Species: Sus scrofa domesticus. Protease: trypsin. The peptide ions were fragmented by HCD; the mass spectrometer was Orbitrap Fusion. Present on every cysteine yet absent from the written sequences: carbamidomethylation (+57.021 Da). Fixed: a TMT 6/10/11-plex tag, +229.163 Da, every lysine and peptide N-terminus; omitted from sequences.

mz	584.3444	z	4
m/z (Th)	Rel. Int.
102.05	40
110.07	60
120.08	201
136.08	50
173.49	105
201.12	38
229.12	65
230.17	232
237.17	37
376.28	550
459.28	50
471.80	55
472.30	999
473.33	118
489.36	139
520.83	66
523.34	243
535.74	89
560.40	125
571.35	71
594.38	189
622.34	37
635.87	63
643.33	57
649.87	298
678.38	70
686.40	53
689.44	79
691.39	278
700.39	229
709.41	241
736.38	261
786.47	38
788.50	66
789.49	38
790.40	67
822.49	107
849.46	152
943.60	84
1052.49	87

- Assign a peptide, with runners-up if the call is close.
  LKGADPEETILN[Deamidated]AFK
Estimated probability: 99%

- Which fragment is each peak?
    472.30 b5^2
  376.28 y1
  649.87 b8^2
  691.39 b9-H2O^2
  523.34 y2
  709.41 y4
  230.17 tag ion
  700.39 b9^2
  120.08 F immonium
  594.38 y3
  822.49 y5
  943.60 b5
  520.83 b6^2
  229.12 int LN[Deamidated]
  102.05 E immonium
  201.12 int LN[Deamidated]-CO

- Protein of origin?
  MYL2 (MYL2, Q8MHY0), residues 90 to 104 (not unique: other genes encoding it, 1).

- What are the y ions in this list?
  y1, y2, y3, y4 and y5.

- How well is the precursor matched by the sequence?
  By calculation the m/z is 584.3436, which means an error of +1.5 ppm.

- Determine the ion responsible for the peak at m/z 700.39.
  m/z 700.39: b9^2, the first 9 residues (LKGADPEET), charge 2+.